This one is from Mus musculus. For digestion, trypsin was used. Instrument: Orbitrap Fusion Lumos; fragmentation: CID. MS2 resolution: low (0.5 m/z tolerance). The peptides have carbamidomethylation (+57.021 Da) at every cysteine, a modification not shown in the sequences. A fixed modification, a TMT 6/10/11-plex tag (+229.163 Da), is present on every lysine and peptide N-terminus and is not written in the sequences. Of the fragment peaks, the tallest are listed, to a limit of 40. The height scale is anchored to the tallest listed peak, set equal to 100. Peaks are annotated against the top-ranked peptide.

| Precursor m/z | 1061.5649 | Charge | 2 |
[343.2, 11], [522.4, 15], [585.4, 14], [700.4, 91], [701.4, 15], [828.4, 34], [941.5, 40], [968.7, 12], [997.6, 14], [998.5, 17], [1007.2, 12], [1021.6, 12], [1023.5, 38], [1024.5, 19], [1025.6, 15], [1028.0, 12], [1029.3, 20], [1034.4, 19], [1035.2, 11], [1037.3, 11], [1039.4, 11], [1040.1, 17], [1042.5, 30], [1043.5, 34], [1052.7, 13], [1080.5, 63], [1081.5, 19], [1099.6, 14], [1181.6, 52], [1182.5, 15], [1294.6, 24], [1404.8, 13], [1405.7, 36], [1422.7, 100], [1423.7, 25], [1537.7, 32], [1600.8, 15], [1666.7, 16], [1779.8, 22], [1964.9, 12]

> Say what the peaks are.
1422.7 y13, 700.4 b4, 1080.5 y10, 1181.6 y11, 941.5 b6, 1023.5 y9, 1405.7 y13-17, 828.4 b5, 1537.7 y14, 1042.5 b7, 1423.7 y13 13C, 1294.6 y12, 1779.8 y16, 1081.5 y10 13C, 1666.7 y15, 701.4 b4 13C, 522.4 y4, 1182.5 y11 13C, 1600.8 b13, 1099.6 b8, 585.4 b3, 1052.7 precursor-18^2, 1404.8 y13-18, 343.2 b1

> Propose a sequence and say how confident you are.
- LLEDQLTGPSSTEAYIR 0.99